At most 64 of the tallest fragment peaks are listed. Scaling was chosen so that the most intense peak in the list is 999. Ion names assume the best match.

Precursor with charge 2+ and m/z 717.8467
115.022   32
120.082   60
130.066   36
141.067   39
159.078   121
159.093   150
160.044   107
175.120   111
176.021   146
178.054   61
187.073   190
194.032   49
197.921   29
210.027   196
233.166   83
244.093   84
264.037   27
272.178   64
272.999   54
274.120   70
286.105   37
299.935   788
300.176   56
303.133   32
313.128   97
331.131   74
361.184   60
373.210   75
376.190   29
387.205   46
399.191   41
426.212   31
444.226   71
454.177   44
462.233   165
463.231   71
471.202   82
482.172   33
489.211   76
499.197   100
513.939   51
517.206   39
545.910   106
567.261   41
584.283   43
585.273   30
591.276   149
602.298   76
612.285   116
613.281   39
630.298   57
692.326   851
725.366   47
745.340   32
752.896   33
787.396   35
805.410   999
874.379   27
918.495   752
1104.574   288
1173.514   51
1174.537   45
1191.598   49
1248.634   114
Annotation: y1 (175.120) | y3 (361.184) | y4 (462.233) | y5 (591.276) | y6 (692.326) | y7 (805.410) | y8 (918.495) | y9 (1104.574) | y10 (1191.598) | y11 (1248.634) | b2 (187.073) | b3 (244.093) | b4 (331.131) | b5 (517.206) | b6 (630.298) | y4-H2O (444.226) | y7-H2O (787.396) | b5-H2O (499.197) | b6-H2O (612.285) | b7-H2O (725.366) | a2 (159.078) | a4 (303.133) | a5 (489.211) | a6 (602.298) | internal-SW (274.120) | internal-SWL (387.205) | imm(W) (159.093)
Putative peptide: GEGSWLITETGER
How sure: firm, 99%
Other candidates: none
Formula: C61H95N17O23 | Calculated mass: 1433.6787 Da | Share of listed intensity explained: 63%

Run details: Peptides were generated by digestion with trypsin. The data come from Q Exactive.